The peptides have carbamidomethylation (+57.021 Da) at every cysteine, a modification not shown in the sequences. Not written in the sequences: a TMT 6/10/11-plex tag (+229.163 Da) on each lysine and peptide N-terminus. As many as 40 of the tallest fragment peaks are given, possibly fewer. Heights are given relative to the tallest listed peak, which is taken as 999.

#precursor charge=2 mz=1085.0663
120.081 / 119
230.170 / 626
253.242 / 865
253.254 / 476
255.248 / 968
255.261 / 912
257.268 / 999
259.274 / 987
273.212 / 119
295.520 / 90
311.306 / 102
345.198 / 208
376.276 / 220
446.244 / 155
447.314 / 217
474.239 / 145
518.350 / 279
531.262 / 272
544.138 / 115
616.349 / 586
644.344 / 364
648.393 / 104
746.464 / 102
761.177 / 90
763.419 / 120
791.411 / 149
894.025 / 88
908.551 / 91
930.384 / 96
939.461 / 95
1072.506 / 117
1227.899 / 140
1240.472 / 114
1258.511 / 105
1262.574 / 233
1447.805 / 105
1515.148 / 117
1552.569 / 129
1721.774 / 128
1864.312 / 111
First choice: DEGIFNQNDFLEAAK
Estimated probability: 99%
Modified residues: only the fixed ones
Chemical formula: C91[13C]8H151N21[15N]2O31
Matched intensity: 33%
Bond coverage: 9 of 14
From protein: Glutathione S-transferase kappa (MGAL_10B065926, A0A8B6DPN9)
Location: 132-146
Species: Mytilus galloprovincialis
Measured neutral mass: 2168.118 Da
Explained peaks: 120.081 imm(F) | 230.170 intact tag | 345.198 b1 | 376.276 y1 | 446.244 a2 | 447.314 y2 | 474.239 b2 | 518.350 y3 | 531.262 b3 | 616.349 a4 | 644.344 b4 | 763.419 a5 | 791.411 b5 | 1262.574 b9

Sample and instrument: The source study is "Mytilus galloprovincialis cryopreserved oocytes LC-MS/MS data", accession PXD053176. The sample is from Mytilus galloprovincialis. The sample: material: oocytes; multiplexed conditions: seawater control, DMSO 1.5 M, ethylene glycol 1.5 M, each cryoprotectant with flash freezing or monitored slow freezing; fraction: 4. Digestion was done with trypsin. Spectrometer: LTQ Orbitrap Elite.